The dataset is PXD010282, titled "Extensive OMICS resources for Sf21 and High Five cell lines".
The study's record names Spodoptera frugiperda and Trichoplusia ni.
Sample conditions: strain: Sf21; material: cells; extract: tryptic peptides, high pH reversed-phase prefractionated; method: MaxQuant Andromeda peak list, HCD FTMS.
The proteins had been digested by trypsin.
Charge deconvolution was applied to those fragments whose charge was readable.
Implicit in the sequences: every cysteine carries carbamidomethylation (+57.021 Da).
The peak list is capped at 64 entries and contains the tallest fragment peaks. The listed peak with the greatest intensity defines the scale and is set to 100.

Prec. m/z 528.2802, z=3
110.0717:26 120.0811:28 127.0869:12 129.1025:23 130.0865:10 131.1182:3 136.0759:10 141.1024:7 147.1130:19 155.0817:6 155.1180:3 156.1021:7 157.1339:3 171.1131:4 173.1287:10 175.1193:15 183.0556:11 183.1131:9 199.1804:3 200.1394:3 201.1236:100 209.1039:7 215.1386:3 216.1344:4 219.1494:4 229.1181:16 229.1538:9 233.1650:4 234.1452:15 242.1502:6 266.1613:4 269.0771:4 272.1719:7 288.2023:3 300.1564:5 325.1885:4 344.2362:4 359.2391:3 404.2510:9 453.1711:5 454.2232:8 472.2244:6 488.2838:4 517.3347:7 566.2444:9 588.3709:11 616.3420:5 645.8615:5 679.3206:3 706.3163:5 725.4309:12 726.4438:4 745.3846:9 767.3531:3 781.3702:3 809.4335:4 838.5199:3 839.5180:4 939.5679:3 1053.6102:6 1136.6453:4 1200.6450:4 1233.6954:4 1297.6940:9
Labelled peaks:
ion	m/z
immonium H	110.07
int GP-CO	127.09
y(1)-H2O	129.10
y(1)-NH3	130.09
y(1)	147.11
int GP	155.08
int IG	171.11
a(2)	201.12
int HA	209.10
int TL	215.14
y(2)-H2O	216.13
b(2)	229.12
y(2)	234.15
int ALG	242.15
y(4)	404.25
y(5)	517.33
y(6)	588.37
y(7)	725.43
y(8)	838.52
y(9)	939.57
y(10)	1053.61
y(11)-CH4SO	1136.65
y(11)	1200.65
y(12)-CH4SO	1233.70
y(12)	1297.69
Top candidate: DIGPM(ox)NTLHALGLSK - near certain
Chemical formula: C68H115N19O22S
Calculated monoisotopic mass: 1581.8185 Da
Mass error: +0.2 ppm
Explained intensity: 57%
Bonds covered: 12 of 14
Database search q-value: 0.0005
Precursor neutral mass: 1581.819 Da